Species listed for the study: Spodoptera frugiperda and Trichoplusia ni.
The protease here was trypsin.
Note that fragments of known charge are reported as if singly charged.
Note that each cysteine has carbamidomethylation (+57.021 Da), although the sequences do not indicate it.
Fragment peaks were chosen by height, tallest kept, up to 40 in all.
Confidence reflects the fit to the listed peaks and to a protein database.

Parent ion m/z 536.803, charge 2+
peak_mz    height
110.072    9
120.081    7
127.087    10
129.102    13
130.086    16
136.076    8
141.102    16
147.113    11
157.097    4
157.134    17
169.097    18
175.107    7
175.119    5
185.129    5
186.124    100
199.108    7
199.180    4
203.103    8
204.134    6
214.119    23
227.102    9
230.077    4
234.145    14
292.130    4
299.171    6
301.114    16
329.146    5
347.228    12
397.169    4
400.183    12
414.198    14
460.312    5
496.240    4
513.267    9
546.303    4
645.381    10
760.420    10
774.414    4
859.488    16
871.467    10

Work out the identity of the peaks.
ion	m/z
y(1)+ +K	147.113
y(2)+ +S	234.145
y(3)+ +I	347.228
y(4)+ +L	460.312
y(7)+ +DNA	760.420
y(8)+ +V	859.488
b(2)+ +NV	214.119
y(1)-H2O+	129.102
y(1)-NH3+	130.086
a(2)+	186.124
int(AL-CO)	157.134
int(AL)	185.129
int(DN)	230.077
int(NAL)	299.171
int(DNA)	301.114
int(VDN)	329.146
int(VDNA)	400.183
int(DNAL)	414.198

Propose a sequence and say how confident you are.
NVVDNALISK
ID confidence: 0.99

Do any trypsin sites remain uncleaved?
No site was missed.

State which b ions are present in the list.
b2.

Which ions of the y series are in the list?
y1, y2, y3, y4, y7 and y8.

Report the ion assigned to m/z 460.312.
The annotation at m/z 460.312 is y(4)+, which stands for the last 4 residues (LISK), charge 1+.